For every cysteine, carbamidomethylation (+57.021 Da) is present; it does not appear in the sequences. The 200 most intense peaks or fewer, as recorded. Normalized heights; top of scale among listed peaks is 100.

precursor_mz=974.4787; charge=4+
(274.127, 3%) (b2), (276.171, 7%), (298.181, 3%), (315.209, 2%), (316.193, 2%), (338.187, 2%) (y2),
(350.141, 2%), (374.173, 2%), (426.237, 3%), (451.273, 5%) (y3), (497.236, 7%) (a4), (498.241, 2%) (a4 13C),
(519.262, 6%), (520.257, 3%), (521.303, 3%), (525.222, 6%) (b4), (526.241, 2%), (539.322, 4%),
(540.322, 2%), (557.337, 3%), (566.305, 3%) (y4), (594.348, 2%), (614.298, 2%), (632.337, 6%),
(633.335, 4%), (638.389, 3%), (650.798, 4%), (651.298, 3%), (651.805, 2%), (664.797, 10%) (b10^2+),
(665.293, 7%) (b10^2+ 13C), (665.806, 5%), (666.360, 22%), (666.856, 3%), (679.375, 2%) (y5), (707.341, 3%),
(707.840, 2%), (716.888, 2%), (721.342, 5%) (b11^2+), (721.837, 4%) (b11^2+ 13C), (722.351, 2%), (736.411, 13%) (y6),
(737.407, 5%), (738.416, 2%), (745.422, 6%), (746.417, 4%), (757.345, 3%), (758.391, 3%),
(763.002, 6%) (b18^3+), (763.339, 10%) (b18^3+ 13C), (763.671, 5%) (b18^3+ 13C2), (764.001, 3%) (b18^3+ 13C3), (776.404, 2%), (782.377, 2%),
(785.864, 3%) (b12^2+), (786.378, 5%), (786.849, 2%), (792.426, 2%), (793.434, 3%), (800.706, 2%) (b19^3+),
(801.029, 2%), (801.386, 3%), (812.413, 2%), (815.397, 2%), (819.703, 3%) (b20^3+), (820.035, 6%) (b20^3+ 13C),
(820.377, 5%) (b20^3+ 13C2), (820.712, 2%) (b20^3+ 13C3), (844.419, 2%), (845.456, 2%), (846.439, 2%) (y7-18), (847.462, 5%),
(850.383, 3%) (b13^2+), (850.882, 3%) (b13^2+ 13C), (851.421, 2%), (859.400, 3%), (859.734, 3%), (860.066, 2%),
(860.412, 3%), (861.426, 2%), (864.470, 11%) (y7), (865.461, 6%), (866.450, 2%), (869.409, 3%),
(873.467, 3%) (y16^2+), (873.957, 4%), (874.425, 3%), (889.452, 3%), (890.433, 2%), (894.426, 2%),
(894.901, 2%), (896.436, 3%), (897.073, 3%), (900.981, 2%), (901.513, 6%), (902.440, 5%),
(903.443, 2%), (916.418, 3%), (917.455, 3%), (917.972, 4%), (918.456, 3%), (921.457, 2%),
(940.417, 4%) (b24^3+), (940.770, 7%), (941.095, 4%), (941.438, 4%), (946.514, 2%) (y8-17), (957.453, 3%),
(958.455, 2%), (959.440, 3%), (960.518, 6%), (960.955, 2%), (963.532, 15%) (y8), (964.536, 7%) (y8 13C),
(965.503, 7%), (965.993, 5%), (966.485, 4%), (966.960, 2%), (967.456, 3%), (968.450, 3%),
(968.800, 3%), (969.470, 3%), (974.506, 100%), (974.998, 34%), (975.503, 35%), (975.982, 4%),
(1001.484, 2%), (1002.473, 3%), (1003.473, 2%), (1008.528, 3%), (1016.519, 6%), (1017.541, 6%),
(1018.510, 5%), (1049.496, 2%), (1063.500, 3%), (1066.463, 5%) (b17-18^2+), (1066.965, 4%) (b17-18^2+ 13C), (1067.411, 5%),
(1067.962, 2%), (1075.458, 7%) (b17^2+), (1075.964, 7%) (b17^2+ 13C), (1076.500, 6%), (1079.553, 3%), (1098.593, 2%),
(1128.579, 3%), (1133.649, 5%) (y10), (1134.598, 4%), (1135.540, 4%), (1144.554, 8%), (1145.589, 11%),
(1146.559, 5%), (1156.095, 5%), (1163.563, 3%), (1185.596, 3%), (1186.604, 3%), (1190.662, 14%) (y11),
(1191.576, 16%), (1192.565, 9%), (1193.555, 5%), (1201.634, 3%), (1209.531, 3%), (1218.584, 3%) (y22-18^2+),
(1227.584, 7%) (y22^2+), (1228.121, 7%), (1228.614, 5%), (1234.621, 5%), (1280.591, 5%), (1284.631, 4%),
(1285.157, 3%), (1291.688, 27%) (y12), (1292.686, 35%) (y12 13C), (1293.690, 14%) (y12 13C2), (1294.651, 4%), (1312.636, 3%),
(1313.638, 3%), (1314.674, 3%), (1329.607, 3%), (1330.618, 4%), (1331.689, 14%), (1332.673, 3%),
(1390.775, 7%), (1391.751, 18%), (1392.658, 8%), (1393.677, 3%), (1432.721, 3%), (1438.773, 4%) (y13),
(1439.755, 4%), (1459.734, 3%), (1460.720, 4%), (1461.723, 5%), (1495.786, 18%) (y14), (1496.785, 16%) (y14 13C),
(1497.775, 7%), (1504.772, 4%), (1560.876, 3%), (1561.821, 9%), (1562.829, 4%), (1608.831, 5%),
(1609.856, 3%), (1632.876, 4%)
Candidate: ICNHPYMFQHIEESFSEHLGFTGGIVQGLDLYR
How sure: almost certain
Mods: only the fixed ones
Formula: C176H256N46O51S2
Precursor error: +14.4 ppm
Intensity explained: 30%
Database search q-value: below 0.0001
Organism: Homo sapiens
Residues whose order the peaks leave open: I1-C2, N3-H4, P5-H10, S14-E17, Y32-R33

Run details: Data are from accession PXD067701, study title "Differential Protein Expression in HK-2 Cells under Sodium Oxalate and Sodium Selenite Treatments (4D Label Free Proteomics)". The sample was prepared from Homo sapiens. Sample details: strain: HK-2; material: cells. Enzymatic digestion was performed using trypsin. Mass spectrometer: Q Exactive. Fragmentation method: HCD.